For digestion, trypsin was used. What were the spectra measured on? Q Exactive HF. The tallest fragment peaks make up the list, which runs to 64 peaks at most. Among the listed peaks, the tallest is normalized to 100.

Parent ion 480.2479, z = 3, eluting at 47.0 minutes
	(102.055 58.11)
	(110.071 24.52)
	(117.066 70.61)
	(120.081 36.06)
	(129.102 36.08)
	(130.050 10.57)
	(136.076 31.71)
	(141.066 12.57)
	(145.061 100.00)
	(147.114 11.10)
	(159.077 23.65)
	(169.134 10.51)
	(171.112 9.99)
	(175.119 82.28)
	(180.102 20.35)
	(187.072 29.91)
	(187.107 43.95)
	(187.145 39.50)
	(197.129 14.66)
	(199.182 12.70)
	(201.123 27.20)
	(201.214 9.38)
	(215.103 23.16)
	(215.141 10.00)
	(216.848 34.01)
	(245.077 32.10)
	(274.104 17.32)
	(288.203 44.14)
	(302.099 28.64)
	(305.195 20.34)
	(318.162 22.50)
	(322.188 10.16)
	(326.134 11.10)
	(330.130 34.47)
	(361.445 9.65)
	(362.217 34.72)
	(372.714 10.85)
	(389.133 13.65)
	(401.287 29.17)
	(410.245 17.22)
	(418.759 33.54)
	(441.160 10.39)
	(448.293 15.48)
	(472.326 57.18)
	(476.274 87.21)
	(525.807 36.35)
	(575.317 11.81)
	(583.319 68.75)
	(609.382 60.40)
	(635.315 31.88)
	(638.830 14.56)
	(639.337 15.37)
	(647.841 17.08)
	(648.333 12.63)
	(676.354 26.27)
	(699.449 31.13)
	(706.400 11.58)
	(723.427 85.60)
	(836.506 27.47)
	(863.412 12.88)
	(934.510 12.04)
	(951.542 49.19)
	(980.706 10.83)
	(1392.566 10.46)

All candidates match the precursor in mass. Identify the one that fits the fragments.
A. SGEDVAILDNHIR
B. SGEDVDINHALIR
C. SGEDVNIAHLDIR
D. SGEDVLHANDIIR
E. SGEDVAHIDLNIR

Candidate B. Matched b and y ions by option: 11 for A, 19 for B, 11 for C, 12 for D and 11 for E.

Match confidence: confident
Fragment annotation:
y1	175.119
y2	288.203
y3	401.287
y4	472.326
y5	609.382
y5++	305.195
y6	723.427
y6++	362.217
y7	836.506
y7++	418.759
y8	951.542
y8++	476.274
y9++	525.807
y10++	583.319
y11++	647.841
y12++	676.354
b2	145.061
b3	274.104
b4	389.133
y6-NH3	706.400
y7-NH3++	410.245
y8-NH3	934.510
y11-H2O++	638.830
a2	117.066
int(GE-CO)	159.077
int(GE)	187.072
int(DV-CO)	187.107
int(DV)	215.103
int(ED)	245.077
int(GED)	302.099
int(HAL)	322.188
int(DVD)	330.130
E immonium	102.055
H immonium	110.071
y11-H2O++ isotope	639.337